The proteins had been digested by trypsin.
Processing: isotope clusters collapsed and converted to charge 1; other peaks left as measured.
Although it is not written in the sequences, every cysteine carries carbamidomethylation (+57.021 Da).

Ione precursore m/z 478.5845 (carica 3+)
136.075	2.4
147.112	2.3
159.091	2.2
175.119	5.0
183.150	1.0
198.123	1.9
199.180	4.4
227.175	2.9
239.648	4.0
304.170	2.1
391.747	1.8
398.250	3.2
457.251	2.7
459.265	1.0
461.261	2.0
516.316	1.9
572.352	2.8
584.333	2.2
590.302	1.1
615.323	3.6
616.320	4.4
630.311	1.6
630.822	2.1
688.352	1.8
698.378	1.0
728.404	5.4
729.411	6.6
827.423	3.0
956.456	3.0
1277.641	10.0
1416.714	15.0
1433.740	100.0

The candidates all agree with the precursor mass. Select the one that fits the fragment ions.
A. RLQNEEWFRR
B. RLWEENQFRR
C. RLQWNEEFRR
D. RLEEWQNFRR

C, sequence RLQWNEEFRR. The b and y ions that match come to 6 for A, 5 for B, 10 for C and 5 for D.

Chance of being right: 0.99
Fragment matches:
Imm-W: 159.091
y1: 175.119
y3^2+: 239.648
y4^2+: 304.170
b3: 398.250
y3-NH3: 461.261
b4: 584.333
y4-NH3: 590.302
b9^2+: 630.311
y9-NH3^2+: 630.822
b5: 698.378
b6: 827.423
b7: 956.456
y9: 1277.641
precursor: 1433.740